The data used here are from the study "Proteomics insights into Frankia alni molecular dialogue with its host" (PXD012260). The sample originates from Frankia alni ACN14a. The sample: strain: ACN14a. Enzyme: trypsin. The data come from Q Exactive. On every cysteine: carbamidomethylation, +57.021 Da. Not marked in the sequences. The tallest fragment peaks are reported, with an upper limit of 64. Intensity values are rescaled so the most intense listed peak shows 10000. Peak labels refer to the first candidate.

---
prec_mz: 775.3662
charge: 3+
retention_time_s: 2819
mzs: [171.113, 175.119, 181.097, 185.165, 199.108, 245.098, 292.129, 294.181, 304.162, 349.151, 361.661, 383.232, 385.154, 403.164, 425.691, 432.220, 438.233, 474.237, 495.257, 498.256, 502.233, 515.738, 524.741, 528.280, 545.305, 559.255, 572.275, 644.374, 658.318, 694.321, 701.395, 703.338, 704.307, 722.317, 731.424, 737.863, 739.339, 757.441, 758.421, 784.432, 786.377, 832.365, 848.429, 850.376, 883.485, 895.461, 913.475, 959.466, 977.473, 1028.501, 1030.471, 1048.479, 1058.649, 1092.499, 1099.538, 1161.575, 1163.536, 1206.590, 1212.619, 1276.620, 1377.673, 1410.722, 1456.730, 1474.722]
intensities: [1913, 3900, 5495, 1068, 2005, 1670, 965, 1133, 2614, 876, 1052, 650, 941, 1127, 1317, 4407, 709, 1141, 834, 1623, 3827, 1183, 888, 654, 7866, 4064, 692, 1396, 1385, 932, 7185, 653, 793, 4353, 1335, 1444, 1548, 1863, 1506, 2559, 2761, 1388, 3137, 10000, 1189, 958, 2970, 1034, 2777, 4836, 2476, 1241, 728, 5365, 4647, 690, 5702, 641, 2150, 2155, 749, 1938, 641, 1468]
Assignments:
- 175.119: y1 +R
- 304.162: y2 +E
- 432.220: y3 +Q
- 545.305: y4 +L
- 644.374: y5 +V
- 701.395: y6 +G
- 848.429: y7 +M[+15.9949]
- 977.473: y8 +E
- 1092.499: y9 +D
- 1163.536: y10 +A
- 1276.620: y11 +L
- 1377.673: y12 +T
- 1474.722: y13 +P
- 737.863: y13++
- 245.098: b2 +M[+15.9949]P
- 403.164: b4 +SA
- 502.233: b5 +V
- 559.255: b6 +G
- 722.317: b7 +Y
- 850.376: b8 +Q
- 1048.479: b10 +PT
- 528.280: y4-NH3
- 784.432: y7-CH4SO
- 913.475: y8-CH4SO
- 959.466: y8-H2O
- 1028.501: y9-CH4SO
- 1099.538: y10-CH4SO
- 1212.619: y11-CH4SO
- 1410.722: y13-CH4SO
- 181.097: b2-CH4SO
- 385.154: b4-H2O
- 438.233: b5-CH4SO
- 495.257: b6-CH4SO
- 658.318: b7-CH4SO
- 704.307: b7-H2O
- 786.377: b8-CH4SO
- 832.365: b8-H2O
- 1030.471: b10-H2O
- 474.237: a5
- 694.321: a7
- 171.113: int. AV
- 199.108: int. PT
- 292.129: int. YQ
- 349.151: int. GYQ
- 383.232: int. PTLA
- 498.256: int. PTLAD
Possible identities:
* M[+15.9949]PSAVGYQPTLADEM[+15.9949]GVLQER (0.98)
Molecular formula: C98H158N26O35S2 | Calculated mass: 2323.0824 Da | Precursor error: -2.4 ppm | Explained intensity: 87% | Cleavages seen: 18 of 20 | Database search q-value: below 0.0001 | Source protein: ATP synthase subunit beta (atpD, Q0RDB4) | Residues: 281-301 | Precursor neutral mass: 2323.077 Da | Residues whose order the peaks leave open: M1-P2, S3-A4